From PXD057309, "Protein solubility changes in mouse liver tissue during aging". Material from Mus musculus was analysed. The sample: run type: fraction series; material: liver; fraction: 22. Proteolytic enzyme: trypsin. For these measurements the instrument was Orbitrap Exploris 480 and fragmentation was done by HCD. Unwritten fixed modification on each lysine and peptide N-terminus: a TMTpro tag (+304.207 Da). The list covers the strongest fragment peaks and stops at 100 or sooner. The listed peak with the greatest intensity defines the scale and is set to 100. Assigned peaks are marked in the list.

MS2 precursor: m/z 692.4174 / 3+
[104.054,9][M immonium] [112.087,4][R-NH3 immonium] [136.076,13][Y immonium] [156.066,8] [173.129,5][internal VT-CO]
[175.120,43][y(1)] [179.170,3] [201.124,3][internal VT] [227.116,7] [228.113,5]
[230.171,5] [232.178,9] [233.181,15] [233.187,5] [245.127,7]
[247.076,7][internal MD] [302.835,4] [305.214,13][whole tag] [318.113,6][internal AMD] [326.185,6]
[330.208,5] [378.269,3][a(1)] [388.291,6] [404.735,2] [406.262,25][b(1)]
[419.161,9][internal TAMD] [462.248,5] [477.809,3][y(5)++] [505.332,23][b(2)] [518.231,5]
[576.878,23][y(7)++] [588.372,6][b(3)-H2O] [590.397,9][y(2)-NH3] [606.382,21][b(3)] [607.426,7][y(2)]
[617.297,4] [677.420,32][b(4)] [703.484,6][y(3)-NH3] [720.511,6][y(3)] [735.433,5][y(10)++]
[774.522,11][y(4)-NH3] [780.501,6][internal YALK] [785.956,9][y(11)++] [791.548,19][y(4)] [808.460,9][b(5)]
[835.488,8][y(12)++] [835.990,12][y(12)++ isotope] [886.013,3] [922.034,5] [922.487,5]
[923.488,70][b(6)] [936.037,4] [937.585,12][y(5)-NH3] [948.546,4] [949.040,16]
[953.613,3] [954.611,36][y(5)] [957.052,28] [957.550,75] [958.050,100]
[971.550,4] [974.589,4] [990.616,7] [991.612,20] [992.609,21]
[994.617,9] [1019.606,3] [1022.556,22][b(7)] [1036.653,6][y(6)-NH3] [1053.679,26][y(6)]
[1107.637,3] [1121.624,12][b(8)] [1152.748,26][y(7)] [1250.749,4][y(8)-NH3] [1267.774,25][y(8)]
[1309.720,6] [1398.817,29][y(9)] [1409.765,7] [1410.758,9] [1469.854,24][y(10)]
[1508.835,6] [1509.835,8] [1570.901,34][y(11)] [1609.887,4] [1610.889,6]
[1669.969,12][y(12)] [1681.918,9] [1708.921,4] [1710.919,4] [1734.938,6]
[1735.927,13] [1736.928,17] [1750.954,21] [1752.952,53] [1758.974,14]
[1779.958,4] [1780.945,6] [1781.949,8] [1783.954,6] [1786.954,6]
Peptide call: TVTAMDVVYALKR
Match confidence: 99%
Other contenders: -
Mods: only the fixed ones | Monoisotopic mass: 2074.2106 Da | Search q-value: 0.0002 | Residues the ladder does not order: none